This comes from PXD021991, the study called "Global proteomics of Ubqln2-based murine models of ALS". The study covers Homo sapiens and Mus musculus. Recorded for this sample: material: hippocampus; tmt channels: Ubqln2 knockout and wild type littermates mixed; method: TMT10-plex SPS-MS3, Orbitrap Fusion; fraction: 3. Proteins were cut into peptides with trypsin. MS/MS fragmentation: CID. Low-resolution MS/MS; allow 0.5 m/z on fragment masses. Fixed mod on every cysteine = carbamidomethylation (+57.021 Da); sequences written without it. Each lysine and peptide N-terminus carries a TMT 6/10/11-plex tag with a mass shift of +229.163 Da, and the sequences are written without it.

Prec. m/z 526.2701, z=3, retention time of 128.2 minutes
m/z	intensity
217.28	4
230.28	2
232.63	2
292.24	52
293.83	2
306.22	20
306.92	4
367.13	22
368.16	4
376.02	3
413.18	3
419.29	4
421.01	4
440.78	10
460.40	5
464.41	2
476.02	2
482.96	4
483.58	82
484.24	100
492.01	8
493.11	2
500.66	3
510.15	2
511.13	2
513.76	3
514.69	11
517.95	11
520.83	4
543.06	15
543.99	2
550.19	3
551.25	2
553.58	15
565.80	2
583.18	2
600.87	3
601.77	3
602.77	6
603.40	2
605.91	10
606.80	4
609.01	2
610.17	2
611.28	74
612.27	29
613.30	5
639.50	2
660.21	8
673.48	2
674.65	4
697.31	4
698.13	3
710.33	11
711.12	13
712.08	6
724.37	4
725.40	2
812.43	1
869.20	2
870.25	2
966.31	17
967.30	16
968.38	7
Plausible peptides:
#1 HPFPGDFMFPR, 99%
Modified residues: only the fixed ones | Formula: C73[13C]4H106N17[15N]O16S | Theoretical neutral mass: 1575.7859 Da | Precursor mass error: +1.6 ppm | Intensity explained: 45% | Bond coverage: 6 of 10 | Species: Mus musculus | Precursor neutral mass: 1575.788 Da | Order taken from the database: P2-F3, G5-D6, F9-R11
Identified fragments:
b3 2+	306.22
b1	367.13
b1 isotope	368.16
y3	419.29
b6 2+	440.78
y8 2+	483.58
b7 2+	514.69
y4	550.19
y10 2+	605.91
b3	611.28
b3 isotope	612.27
y5	697.31
y7	869.20
y8	966.31